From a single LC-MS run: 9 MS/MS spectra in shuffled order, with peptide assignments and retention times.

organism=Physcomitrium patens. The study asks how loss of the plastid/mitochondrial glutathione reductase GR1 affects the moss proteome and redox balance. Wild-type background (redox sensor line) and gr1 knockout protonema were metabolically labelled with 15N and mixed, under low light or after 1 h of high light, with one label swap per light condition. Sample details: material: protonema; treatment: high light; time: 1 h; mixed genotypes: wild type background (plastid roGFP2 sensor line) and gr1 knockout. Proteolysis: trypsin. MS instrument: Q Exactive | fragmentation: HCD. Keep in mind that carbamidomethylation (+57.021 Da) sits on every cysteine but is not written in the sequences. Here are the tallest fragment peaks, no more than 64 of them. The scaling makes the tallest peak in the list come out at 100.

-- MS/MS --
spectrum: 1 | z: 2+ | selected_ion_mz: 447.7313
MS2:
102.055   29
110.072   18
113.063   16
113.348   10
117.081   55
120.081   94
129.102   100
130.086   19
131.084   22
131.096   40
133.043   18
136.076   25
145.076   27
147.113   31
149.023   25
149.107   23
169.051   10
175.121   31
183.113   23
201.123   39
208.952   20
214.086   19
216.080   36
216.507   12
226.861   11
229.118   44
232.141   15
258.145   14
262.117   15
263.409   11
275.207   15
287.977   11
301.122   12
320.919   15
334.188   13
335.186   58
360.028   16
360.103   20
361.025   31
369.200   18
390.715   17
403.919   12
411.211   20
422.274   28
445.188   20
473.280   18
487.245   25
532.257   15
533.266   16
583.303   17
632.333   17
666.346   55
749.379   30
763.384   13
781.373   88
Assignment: LDEDFKK [0.95]
Fragment assignments: y1 147.11 | y2 275.21 | y3 422.27 | y5 666.35 | y6 781.37 | b2 229.12 | y1-H2O 129.10 | y1-NH3 130.09 | a2 201.12 | int DED 360.10 | immonium E 102.06 | immonium F 120.08
RT: 38.7 min

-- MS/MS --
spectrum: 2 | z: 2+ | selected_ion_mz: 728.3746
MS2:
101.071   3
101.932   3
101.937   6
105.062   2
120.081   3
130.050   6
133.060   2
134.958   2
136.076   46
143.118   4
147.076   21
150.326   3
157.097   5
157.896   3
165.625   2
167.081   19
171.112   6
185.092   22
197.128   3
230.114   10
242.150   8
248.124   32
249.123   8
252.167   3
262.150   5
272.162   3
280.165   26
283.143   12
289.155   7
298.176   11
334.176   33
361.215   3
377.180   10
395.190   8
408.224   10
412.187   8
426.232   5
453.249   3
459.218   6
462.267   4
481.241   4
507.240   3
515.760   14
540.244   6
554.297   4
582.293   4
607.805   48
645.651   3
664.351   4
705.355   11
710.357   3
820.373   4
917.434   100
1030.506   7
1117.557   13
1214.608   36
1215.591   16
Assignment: GAIPSLPDNETVSR [0.99]
Fragment assignments: y2 262.15 | y3 361.22 | y4 462.27 | y6 705.36 | y7 820.37 | y8 917.43 | y8²⁺ 459.22 | y9 1030.51 | y9²⁺ 515.76 | y10 1117.56 | y11 1214.61 | y11²⁺ 607.81 | y12²⁺ 664.35 | b3 242.15 | b5 426.23 | y9-NH3²⁺ 507.24 | b5-H2O 408.22 | a2 101.07 | int PS-CO 157.10 | int PS-H2O 167.08 | int PS 185.09 | int IPS-H2O 280.17 | int IPS 298.18
RT: 117.2 min

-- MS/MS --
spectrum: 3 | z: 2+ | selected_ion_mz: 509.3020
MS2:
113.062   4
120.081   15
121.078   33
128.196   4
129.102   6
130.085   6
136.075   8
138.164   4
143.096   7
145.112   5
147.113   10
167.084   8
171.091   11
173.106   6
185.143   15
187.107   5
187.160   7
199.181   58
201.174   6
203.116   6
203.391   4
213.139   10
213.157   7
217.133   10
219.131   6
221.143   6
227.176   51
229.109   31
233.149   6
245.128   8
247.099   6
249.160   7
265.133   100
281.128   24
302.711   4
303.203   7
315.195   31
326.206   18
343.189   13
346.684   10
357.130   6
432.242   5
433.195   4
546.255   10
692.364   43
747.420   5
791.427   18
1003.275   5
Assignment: ILVPYEGVK [0.98]
Fragment assignments: y1 147.11 | y3 303.20 | y4 432.24 | y6 692.36 | y6²⁺ 346.68 | y7 791.43 | b2 227.18 | y1-H2O 129.10 | y1-NH3 130.09 | a2 199.18 | int PYEGV 546.26 | immonium Y 136.08
RT: 113.4 min

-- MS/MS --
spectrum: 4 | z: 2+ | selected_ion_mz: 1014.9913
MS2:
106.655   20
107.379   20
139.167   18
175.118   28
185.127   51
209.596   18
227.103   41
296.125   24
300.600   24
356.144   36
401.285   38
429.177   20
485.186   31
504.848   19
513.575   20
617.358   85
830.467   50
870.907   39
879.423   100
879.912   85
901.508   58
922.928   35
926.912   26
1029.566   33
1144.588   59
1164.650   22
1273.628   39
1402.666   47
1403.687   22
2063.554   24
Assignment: ALSPEEEEDQANVSEILR [0.99]
Fragment assignments: y1 175.12 | y3 401.29 | y5 617.36 | y7 830.47 | y8 901.51 | y9 1029.57 | y10 1144.59 | y11 1273.63 | y12 1402.67 | y15²⁺ 879.42 | y16²⁺ 922.93 | b2 185.13 | y15-NH3²⁺ 870.91 | int PE 227.10 | int PEE 356.14 | int PEEE 485.19
RT: 139.3 min

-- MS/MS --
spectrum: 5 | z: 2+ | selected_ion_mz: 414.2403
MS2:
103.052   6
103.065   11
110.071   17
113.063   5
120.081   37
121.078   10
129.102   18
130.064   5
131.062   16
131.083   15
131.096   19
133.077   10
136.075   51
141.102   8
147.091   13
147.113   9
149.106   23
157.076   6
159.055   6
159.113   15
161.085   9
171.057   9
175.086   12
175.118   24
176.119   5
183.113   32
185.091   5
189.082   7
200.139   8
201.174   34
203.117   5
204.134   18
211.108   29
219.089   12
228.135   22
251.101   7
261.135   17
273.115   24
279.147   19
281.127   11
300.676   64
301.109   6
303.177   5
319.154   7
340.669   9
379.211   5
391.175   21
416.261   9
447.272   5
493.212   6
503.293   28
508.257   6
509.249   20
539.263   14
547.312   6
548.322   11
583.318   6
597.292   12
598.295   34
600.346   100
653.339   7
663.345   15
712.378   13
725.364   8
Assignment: LNPSLQR [0.95]
Fragment assignments: y1 175.12 | y2 303.18 | y3 416.26 | y4 503.29 | y5 600.35 | y5²⁺ 300.68 | b2 228.14 | y5-NH3 583.32 | b2-NH3 211.11 | a2 200.14
RT: 50.9 min

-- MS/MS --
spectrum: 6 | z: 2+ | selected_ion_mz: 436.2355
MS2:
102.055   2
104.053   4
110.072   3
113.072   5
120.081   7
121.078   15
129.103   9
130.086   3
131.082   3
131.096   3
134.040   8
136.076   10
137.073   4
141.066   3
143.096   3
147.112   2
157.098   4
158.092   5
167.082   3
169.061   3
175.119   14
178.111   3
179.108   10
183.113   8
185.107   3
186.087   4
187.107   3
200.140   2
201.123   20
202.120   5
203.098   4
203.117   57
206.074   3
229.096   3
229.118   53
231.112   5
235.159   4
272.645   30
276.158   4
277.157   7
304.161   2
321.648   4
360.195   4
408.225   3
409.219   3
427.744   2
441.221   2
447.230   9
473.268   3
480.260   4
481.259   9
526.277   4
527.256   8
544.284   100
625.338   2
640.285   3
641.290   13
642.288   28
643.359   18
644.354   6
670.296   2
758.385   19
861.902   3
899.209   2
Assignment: IDVPSNAR [0.99]
Fragment assignments: y1 175.12 | y3 360.20 | y4 447.23 | y5 544.28 | y5²⁺ 272.65 | y6 643.36 | y7 758.39 | b2 229.12 | y1-NH3 158.09 | y5-H2O 526.28 | y5-NH3 527.26 | y6-H2O 625.34 | a2 201.12 | int NA 186.09
RT: 56.0 min

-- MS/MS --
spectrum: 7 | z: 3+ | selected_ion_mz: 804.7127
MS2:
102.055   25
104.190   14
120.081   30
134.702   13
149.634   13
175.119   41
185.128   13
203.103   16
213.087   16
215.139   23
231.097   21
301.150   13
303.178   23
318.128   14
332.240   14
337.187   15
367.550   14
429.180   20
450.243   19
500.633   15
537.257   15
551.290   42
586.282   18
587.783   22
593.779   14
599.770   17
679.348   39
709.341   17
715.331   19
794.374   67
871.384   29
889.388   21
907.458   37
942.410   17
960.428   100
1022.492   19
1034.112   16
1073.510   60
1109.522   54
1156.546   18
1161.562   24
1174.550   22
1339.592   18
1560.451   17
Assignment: KGDLGDESSALTESDLDQTFQR [0.99]
Fragment assignments: y1 175.12 | y2 303.18 | y3 450.24 | y4 551.29 | y5 679.35 | y6 794.37 | y7 907.46 | y8 1022.49 | y9 1109.52 | y11 1339.59 | b3 301.15 | b6 586.28 | b7 715.33 | b9 889.39 | b10 960.43 | b11 1073.51 | b11²⁺ 537.26 | b12 1174.55 | b12²⁺ 587.78 | b9-H2O 871.38 | b10-H2O 942.41 | b12-H2O 1156.55 | int AL 185.13 | int TE-CO 203.10 | int TE-H2O 213.09 | int LT 215.14 | int TE 231.10 | int TES 318.13 | immonium E 102.06 | immonium F 120.08
RT: 133.3 min

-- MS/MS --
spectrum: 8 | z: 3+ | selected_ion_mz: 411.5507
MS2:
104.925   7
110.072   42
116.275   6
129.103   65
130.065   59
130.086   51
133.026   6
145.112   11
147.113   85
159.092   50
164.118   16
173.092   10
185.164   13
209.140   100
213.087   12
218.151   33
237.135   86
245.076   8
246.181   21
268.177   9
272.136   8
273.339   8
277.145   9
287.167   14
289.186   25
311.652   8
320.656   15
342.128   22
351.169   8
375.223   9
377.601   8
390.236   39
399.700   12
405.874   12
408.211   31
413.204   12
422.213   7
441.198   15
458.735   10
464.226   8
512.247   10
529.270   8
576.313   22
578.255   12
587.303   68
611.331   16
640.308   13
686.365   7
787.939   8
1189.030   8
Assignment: KRDEQWTAAK [0.99]
Fragment assignments: y1 147.11 | y2 218.15 | y3 289.19 | y4 390.24 | y5 576.31 | b4 529.27 | b6²⁺ 422.21 | y1-H2O 129.10 | y1-NH3 130.09 | y6-H2O 686.37 | y7-H2O²⁺ 408.21 | b2-NH3 268.18 | b4-NH3 512.25 | b5-NH3 640.31 | b5-NH3²⁺ 320.66 | b6-H2O²⁺ 413.20 | b7-NH3²⁺ 464.23 | prec-NH3³⁺ 405.87 | immonium W 159.09
RT: 25.0 min

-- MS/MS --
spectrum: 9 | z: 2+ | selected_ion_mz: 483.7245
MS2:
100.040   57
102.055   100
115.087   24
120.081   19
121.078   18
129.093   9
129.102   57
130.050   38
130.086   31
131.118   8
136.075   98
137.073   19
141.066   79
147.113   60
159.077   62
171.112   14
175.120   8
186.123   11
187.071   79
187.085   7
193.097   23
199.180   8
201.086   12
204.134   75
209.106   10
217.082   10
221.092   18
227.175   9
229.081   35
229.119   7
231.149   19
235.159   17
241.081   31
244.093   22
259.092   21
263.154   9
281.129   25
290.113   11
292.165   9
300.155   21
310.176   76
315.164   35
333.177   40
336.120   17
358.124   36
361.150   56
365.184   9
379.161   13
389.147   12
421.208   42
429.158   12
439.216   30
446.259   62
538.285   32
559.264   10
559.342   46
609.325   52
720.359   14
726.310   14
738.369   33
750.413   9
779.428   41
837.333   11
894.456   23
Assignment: (ac)-GEEAVEYK [0.99]
Fragment assignments: y1 147.11 | y2 310.18 | y3 439.22 | y4 538.29 | y5 609.33 | y6 738.37 | b1 100.04 | b2 229.08 | b3 358.12 | b4 429.16 | y1-H2O 129.10 | y1-NH3 130.09 | y2-H2O 292.17 | y3-H2O 421.21 | y6-H2O 720.36 | a2 201.09 | int EAV 300.16 | immonium E 102.06 | immonium Y 136.08
Likely also present: ADGYILEGK, 2+, precursor 483.25. Ions: b2 187.07 | y2 204.13 | b3 244.09 | y3 333.18 | y4 446.26 | y5 559.34 | y7 779.43 | y8 894.46
RT: 80.3 min